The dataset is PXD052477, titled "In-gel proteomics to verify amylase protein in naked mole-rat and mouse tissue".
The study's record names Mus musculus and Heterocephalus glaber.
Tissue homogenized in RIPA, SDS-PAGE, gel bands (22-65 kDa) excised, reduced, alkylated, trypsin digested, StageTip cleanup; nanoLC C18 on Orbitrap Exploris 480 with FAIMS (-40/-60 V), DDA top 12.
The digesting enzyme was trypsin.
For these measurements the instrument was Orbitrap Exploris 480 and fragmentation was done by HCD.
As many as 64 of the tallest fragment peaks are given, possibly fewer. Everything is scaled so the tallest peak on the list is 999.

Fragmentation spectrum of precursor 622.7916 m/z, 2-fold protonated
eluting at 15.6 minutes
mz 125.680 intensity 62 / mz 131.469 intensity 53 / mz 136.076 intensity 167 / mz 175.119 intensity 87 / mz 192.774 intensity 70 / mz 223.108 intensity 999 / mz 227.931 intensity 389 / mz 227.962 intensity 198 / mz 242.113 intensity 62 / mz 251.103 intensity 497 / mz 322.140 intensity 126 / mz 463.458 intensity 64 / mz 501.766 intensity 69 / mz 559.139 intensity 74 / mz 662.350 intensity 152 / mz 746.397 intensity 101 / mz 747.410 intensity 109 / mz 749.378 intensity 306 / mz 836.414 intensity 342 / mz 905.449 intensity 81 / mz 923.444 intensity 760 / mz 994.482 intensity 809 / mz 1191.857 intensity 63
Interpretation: SYASSSSETVAR, very high
Modified residues: none | Matched intensity: 75% | Precursor neutral mass: 1243.569 Da | Residues whose order the peaks leave open: S1-Y2, S7-A11
Identified fragments:
223.108: a2
994.482: y10
923.444: y9
251.103: b2
836.414: y8
749.378: y7
136.076: Imm-Y
662.350: y6
322.140: b3
175.119: y1